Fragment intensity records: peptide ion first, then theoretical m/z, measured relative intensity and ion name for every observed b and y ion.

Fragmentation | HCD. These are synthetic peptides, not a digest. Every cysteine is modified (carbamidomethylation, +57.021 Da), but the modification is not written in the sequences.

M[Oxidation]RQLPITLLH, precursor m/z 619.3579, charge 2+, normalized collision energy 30
<pre>
(156.077 100) y(1)
(269.161 26) y(2)
(321.673 2) b(5)²⁺
(378.215 2) b(6)²⁺
(382.245 4) y(3)
(428.739 15) b(7)²⁺
(483.293 6) y(4)
(485.281 8) b(8)²⁺
(545.286 9) b(4)
(693.429 6) y(6)
(755.423 8) b(6)
(856.471 11) b(7)
(969.555 23) b(8)
(1082.639 49) b(9)
</pre>

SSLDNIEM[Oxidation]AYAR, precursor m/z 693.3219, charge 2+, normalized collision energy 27
<pre>
(175.071 13) b(2)
(175.119 9) y(1)
(246.156 16) y(2)
(288.155 4) b(3)
(403.182 12) b(4)
(409.219 12) y(3)
(435.213 2) y(7)²⁺
(480.257 15) y(4)
(492.234 3) y(8)²⁺
(517.225 7) b(5)
(549.748 2) y(9)²⁺
(606.290 10) y(10)²⁺
(627.292 22) y(5)
(630.309 13) b(6)
(649.806 2) y(11)²⁺
(756.334 100) y(6)
(759.352 1) b(7)
(869.419 23) y(7)
(977.424 2) b(9)
(983.461 28) y(8)
(1098.488 41) y(9)
(1211.573 5) y(10)
</pre>

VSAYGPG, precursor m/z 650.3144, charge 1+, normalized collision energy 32
<pre>
(173.092 100) y(2)
(187.108 7) b(2)
(230.114 76) y(3)
(258.145 20) b(3)
(393.177 13) y(4)
(421.208 6) b(4)
(464.214 5) y(5)
(478.230 10) b(5)
(551.246 2) y(6)
</pre>

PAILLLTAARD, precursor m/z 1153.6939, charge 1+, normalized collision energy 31
<pre>
(169.097 18) b(2)
(282.181 66) b(3)
(361.183 13) y(3)
(395.265 76) b(4)
(432.220 12) y(4)
(508.349 100) b(5)
(533.268 16) y(5)
(621.433 54) b(6)
(646.352 18) y(6)
(722.481 31) b(7)
(793.518 13) b(8)
(864.555 17) b(9)
(1020.656 96) b(10)
</pre>

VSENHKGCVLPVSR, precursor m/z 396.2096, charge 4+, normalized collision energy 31
<pre>
(175.119 9) y(1)
(187.108 5) b(2)
(229.640 13) y(4)²⁺
(262.151 9) y(2)
(361.219 11) y(3)
(456.703 9) b(8)²⁺
(458.272 100) y(4)
(506.237 7) b(9)²⁺
(567.252 1) b(5)
(571.356 2) y(5)
(695.347 2) b(6)
(912.399 6) b(8)
</pre>

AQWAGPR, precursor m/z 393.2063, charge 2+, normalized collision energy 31
<pre>
(175.119 7) y(1)
(200.103 30) b(2)
(272.172 5) y(2)
(329.193 21) y(3)
(386.182 2) b(3)
(400.230 44) y(4)
(586.310 100) y(5)
</pre>

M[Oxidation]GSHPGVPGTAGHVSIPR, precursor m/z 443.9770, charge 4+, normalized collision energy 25
<pre>
(272.172 4) y(2)
(292.118 6) b(6)²⁺
(341.652 5) b(7)²⁺
(354.711 3) y(6)²⁺
(364.537 82) y(11)³⁺
(383.222 2) y(7)²⁺
(385.256 1) y(3)
(401.517 1) b(13)³⁺
(418.741 2) y(8)²⁺
(429.155 7) b(4)
(448.918 18) y(14)³⁺
(469.264 5) y(9)²⁺
(472.288 17) y(4)
(497.775 18) y(10)²⁺
(501.245 1) b(16)³⁺
(523.615 1) y(16)³⁺
(542.622 12) y(17)³⁺
(546.301 100) y(11)²⁺
(571.356 10) y(5)
(583.229 5) b(6)
(595.836 3) y(12)²⁺
(624.346 2) y(13)²⁺
(672.873 3) y(14)²⁺
(682.298 13) b(7)
(708.415 2) y(6)
(765.437 3) y(7)
(836.474 1) y(8)
</pre>

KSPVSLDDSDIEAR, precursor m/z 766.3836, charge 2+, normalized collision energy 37
<pre>
(175.119 15) y(1)
(216.134 6) b(2)
(246.156 34) y(2)
(375.199 5) y(3)
(412.255 1) b(4)
(488.283 36) y(4)
(517.243 1) y(9)²⁺
(603.310 5) y(5)
(658.820 7) y(12)²⁺
(690.342 40) y(6)
(702.336 18) y(13)²⁺
(805.369 34) y(7)
(920.396 44) y(8)
(1033.480 28) y(9)
(1044.484 5) b(10)
(1120.512 100) y(10)
(1219.580 25) y(11)
(1316.633 29) y(12)
(1403.665 13) y(13)
</pre>

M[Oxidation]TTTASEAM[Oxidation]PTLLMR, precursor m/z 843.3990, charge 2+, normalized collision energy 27
<pre>
(175.119 10) y(1)
(249.090 59) b(2)
(306.159 18) y(2)
(350.138 13) b(3)
(419.243 25) y(3)
(451.186 8) b(4)
(522.223 10) b(5)
(532.328 6) y(4)
(609.255 4) b(6)
(633.375 4) y(5)
(719.357 3) y(13)²⁺
(730.428 100) y(6)
(738.297 3) b(7)
(809.335 8) b(8)
(877.463 30) y(7)
(948.501 48) y(8)
(956.370 5) b(9)
(1077.543 31) y(9)
(1164.575 91) y(10)
(1235.612 50) y(11)
(1267.554 3) b(12)
(1336.660 47) y(12)
(1437.708 25) y(13)
(1538.755 4) y(14)
</pre>